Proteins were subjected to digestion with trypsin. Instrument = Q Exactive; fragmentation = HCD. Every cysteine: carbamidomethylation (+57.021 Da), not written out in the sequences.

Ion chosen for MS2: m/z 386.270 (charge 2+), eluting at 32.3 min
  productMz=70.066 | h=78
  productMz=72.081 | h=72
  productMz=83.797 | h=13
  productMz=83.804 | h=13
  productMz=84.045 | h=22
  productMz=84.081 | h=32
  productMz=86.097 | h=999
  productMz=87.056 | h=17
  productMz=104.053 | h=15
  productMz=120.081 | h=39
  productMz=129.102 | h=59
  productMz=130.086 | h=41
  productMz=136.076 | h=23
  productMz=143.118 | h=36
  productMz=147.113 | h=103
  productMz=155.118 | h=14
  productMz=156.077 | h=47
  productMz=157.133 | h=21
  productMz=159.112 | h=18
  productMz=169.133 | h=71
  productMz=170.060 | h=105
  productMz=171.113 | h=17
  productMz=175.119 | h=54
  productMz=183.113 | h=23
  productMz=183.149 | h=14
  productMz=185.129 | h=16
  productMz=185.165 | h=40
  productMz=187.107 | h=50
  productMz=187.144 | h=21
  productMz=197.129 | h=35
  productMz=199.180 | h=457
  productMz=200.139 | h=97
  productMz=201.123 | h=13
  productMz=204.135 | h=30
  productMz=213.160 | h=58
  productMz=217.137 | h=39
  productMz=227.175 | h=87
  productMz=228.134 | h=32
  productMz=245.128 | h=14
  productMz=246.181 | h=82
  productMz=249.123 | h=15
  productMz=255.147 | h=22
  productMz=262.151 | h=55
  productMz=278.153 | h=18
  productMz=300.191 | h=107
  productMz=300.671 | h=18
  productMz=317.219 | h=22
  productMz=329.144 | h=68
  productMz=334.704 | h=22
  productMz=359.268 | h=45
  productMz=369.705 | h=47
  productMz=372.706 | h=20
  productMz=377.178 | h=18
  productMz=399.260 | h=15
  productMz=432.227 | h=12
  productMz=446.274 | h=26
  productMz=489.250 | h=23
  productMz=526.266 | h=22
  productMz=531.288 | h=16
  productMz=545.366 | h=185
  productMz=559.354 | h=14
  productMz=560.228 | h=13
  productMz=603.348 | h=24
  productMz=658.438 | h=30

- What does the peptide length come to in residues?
  7 residues in total.

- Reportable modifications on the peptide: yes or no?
  No, nothing to report.

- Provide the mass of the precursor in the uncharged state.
  The calculation (m/z − 1.00728) × 2 returns 770.525 Da.

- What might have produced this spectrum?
  #1 LISVIVK - highly likely, 95%

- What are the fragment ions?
  86.097 imm L/I, 199.180 a2, 545.366 y5, 300.191 int(ISV), 147.113 y1, 227.175 b2, 246.181 y2, 72.081 imm V, 129.102 y1-H2O, 213.160 int(VI), 187.107 int(SV), 359.268 y3, 130.086 y1-NH3, 185.165 int(VI-CO), 84.081 imm K-NH3, 183.113 int(IS-H2O), 159.112 int(SV-CO), 399.260 int(SVIV), 201.123 int(IS)

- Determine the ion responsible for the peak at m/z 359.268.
  m/z 359.268 is due to y3, that is, the last 3 residues (IVK), charge 1+.